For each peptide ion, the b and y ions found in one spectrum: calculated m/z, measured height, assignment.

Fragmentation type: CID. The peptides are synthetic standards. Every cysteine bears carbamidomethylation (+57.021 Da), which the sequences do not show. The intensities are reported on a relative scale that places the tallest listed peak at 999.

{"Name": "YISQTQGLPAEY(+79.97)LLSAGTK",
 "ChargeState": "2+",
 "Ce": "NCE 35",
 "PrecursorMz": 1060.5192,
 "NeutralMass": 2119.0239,
 "mzs": [305.182, 376.219, 463.251, 492.245, 576.335, 593.293, 615.294, 689.419, 721.352, 764.376, 778.373, 814.900, 878.930, 891.457, 922.445, 932.449, 978.988, 988.510, 1132.529, 1188.589, 1229.581, 1342.665, 1399.687, 1431.619, 1527.745, 1544.703, 1628.793, 1657.787, 1744.819, 1815.856, 1843.884],
 "intensities": [10, 30, 80, 10, 40, 40, 30, 20, 60, 20, 30, 20, 170, 160, 180, 50, 60, 40, 30, 30, 999, 90, 370, 10, 20, 10, 70, 50, 20, 40, 20],
 "ion": ["y3", "y4", "y5", "b4", "y6", "b5", "y11 2+", "y7", "b6", "y14 2+", "b7", "y15 2+", "y16 2+", "b8", "y17 2+", "y8", "y18 2+", "b9", "y10", "b11", "y11", "y12", "y13", "b12", "y14", "b13", "y15", "b14", "b15", "b16", "y17"]}

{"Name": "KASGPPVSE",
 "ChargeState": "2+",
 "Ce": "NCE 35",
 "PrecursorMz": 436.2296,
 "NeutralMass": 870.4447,
 "mzs": [148.060, 200.139, 235.092, 269.653, 287.171, 319.187, 334.161, 344.193, 362.703, 431.214, 528.266, 538.298, 585.288, 637.367, 672.320, 724.399],
 "intensities": [170, 50, 759, 20, 50, 10, 10, 60, 90, 60, 100, 20, 80, 999, 100, 350],
 "ion": ["y1", "b2", "y2", "b6 2+", "b3", "b7 2+", "y3", "b4", "b8 2+", "y4", "y5", "b6", "y6", "b7", "y7", "b8"]}

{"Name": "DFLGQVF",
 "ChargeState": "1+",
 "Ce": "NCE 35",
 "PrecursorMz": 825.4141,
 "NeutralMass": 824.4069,
 "mzs": [263.103, 376.187, 393.213, 433.208, 450.235, 561.267, 563.319, 660.335],
 "intensities": [20, 50, 10, 30, 60, 180, 70, 999],
 "ion": ["b2", "b3", "y3", "b4", "y4", "b5", "y5", "b6"]}

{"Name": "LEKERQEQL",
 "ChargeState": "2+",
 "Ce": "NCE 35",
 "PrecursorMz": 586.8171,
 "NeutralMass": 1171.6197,
 "mzs": [243.134, 260.160, 371.229, 389.203, 392.719, 457.241, 465.754, 500.271, 517.262, 521.270, 530.275, 656.373, 673.363, 784.431, 802.405, 913.474, 930.500, 1059.543],
 "intensities": [160, 30, 20, 10, 20, 170, 999, 120, 20, 829, 430, 70, 180, 80, 220, 300, 180, 20],
 "ion": ["b2", "y2", "b3", "y3", "b6 2+", "b7 2+", "y7 2+", "b4", "y4", "b8 2+", "y8 2+", "b5", "y5", "b6", "y6", "b7", "y7", "y8"]}

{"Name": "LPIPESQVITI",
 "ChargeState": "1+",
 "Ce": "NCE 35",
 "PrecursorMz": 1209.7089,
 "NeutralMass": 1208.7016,
 "mzs": [550.324, 637.356, 765.414, 864.483, 886.488, 977.567, 999.572, 1078.614, 1096.625],
 "intensities": [70, 110, 160, 999, 849, 999, 70, 270, 70],
 "ion": ["b5", "b6", "b7", "b8", "y8", "b9", "y9", "b10", "y10"]}

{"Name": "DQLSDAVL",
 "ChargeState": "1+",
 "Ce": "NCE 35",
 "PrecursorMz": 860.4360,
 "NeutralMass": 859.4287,
 "mzs": [444.209, 504.266, 559.236, 617.350, 630.273, 729.341],
 "intensities": [10, 10, 20, 20, 180, 999],
 "ion": ["b4", "y5", "b5", "y6", "b6", "b7"]}

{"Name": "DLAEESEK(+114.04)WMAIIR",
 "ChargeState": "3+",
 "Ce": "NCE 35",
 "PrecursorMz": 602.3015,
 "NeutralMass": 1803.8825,
 "mzs": [175.119, 201.147, 229.118, 288.203, 300.155, 302.186, 395.226, 401.287, 429.198, 472.324, 508.730, 516.295, 558.241, 580.816, 624.332, 645.273, 667.290, 688.853, 702.809, 753.375, 759.351, 774.315, 788.893, 789.444, 815.893, 845.435, 1016.453, 1202.532],
 "intensities": [20, 140, 90, 60, 40, 40, 80, 190, 60, 519, 160, 110, 110, 80, 80, 90, 270, 90, 200, 170, 80, 100, 799, 999, 30, 50, 90, 40],
 "ion": ["y1", "y3 2+", "b2", "y2", "b3", "y5 2+", "y6 2+", "y3", "b4", "y4", "b8 2+", "y7 2+", "b5", "y8 2+", "y9 2+", "b6", "b10 2+", "y10 2+", "b11 2+", "y11 2+", "b12 2+", "b7", "y12 2+", "y6", "b13 2+", "y13 2+", "b8", "b9"]}

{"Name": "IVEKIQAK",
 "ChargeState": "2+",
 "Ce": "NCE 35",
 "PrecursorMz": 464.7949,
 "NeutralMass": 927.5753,
 "mzs": [147.113, 213.160, 218.150, 294.197, 342.202, 346.208, 356.224, 358.719, 391.742, 408.253, 459.293, 470.297, 583.381, 587.388, 711.440, 716.430, 782.477, 815.499],
 "intensities": [30, 220, 50, 10, 110, 60, 280, 110, 40, 460, 190, 10, 40, 220, 60, 999, 70, 100],
 "ion": ["y1", "b2", "y2", "y5 2+", "b3", "y3", "b6 2+", "y6 2+", "b7 2+", "y7 2+", "y4", "b4", "b5", "y5", "b6", "y6", "b7", "y7"]}

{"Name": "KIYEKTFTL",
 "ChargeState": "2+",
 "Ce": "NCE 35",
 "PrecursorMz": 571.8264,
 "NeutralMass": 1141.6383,
 "mzs": [233.150, 242.186, 380.218, 405.250, 455.755, 481.266, 506.279, 507.779, 534.292, 609.361, 662.387, 738.403, 763.435, 901.467, 910.503, 1011.551, 1014.551],
 "intensities": [110, 90, 20, 60, 40, 10, 150, 20, 150, 140, 100, 140, 70, 999, 140, 20, 519],
 "ion": ["y2", "b2", "y3", "b3", "b7 2+", "y4", "b8 2+", "y8 2+", "b4", "y5", "b5", "y6", "b6", "y7", "b7", "b8", "y8"]}